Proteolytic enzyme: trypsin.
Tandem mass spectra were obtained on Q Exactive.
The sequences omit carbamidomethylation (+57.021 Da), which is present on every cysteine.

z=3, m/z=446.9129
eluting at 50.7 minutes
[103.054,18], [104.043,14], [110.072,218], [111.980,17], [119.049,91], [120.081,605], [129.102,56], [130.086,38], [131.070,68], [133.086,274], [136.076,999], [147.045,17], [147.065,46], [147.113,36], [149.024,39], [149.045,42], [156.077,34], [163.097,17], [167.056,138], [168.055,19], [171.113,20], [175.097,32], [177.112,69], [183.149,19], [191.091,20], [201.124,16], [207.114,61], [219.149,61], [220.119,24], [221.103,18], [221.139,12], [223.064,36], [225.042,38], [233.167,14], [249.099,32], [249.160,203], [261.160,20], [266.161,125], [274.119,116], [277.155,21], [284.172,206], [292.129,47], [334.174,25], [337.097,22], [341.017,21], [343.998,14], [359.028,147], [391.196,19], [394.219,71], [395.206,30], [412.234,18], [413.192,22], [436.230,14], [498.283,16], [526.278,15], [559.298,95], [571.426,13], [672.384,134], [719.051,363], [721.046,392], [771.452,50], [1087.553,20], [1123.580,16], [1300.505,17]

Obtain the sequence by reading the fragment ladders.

The uncharged mass of the precursor at m/z 446.9129 (3+) is 1337.717 Da.

y series, read from the C-terminus, beginning at water plus a proton (19.018):
y1 147.113: +128.095 = K
y2 284.172: +137.059 = H
y3 412.234: +128.062 = Q
y4 559.298: +147.064 = F
y5 672.384: +113.086 = L/I
y6 771.452: +99.068 = V
From the final y ion to the full peptide (MH+): 567.27 = an open gap

The b-ion series, read from the N-terminus, with a start of 1.007 (one proton):
b2 277.155: +276.148 = a gap consistent with L/I + Y
b3 334.174: +57.019 = G

b 334.174 plus y 771.452 differs from the neutral mass plus two protons by 234.11 = a gap consistent with A + Y, or F + S, or H + P

That gives [276.148 Da]G[234.11 Da]VLFQHK; these steps do not settle the rest. Leu and Ile weigh the same, so both are written L.

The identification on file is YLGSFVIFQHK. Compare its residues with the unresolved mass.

276.148: YL, 276.147 by calculation
234.11: SF, 234.100 by calculation
Whole peptide: calculated 1337.713 Da, measured 1337.717.

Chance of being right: 99%
Peak identities: y1+ at 147.113, y2+ at 284.172, y3+ at 412.234, y4+ at 559.298, y5+ at 672.384, y6+ at 771.452, b2+ at 277.155, b3+ at 334.174, y1-H2O+ at 129.102, y1-NH3+ at 130.086, y2-H2O+ at 266.161, y3-H2O+ at 394.219, y3-NH3+ at 395.206, a2+ at 249.160, LG internal at 171.113, IF-CO internal at 233.167, IF internal at 261.160, GSF-H2O internal at 274.119, GSF internal at 292.129, GSFV internal at 391.196, FQH internal at 413.192, IFQH internal at 526.278, imm H at 110.072, imm F at 120.081, imm Y at 136.076